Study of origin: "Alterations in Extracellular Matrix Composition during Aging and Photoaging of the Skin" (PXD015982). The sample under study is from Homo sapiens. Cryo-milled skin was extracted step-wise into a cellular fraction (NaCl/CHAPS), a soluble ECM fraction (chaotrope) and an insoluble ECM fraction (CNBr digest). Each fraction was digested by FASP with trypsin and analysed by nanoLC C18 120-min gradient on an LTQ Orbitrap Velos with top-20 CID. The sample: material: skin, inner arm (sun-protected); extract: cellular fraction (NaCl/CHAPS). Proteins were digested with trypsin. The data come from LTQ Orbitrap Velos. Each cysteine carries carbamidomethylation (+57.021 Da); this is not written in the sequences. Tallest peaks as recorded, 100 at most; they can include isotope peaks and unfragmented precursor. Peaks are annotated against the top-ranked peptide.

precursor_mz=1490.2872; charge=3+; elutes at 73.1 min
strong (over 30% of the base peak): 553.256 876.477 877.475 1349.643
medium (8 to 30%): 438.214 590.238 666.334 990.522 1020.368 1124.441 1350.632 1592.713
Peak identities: y4+ = 553.256; y5+ = 666.334; y7+ = 876.477; y8+ = 990.522; y11+ = 1349.643; y13+ = 1592.713; y7+ 13C = 877.475
Suggested sequence: NVIGGFECTCEEGFEPGPMM(+15.99)TCEDINECAQNPLLCAFR [long shot] or NVIGGFECTCEEGFEPGPM(+15.99)MTCEDINECAQNPLLCAFR [long shot]